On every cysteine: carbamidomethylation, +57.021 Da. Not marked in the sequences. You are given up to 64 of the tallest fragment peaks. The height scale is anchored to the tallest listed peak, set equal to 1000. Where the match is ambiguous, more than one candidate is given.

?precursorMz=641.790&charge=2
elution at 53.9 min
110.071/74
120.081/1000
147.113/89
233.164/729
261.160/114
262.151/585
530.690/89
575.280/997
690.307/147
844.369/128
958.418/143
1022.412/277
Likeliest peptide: FLNAM[+15.9949]DPTDSR
Estimated confidence: probable
Mods: oxidation on M5 | Cleavages seen: 4 of 10 | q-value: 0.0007
Assignments: imm. F 120.081 | a2 233.164 | b2 261.160 | y2 262.151 | y5 575.280 | y6 690.307 | y9-64 958.418

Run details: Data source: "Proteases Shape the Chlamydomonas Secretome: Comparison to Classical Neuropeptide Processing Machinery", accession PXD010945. Organism: Chlamydomonas reinhardtii. Sample conditions: material: soluble secretome of mating gametes; extract: SDS-PAGE gel slice, tryptic digest. The proteins underwent trypsin digestion. Instrument for these spectra: Orbitrap Fusion.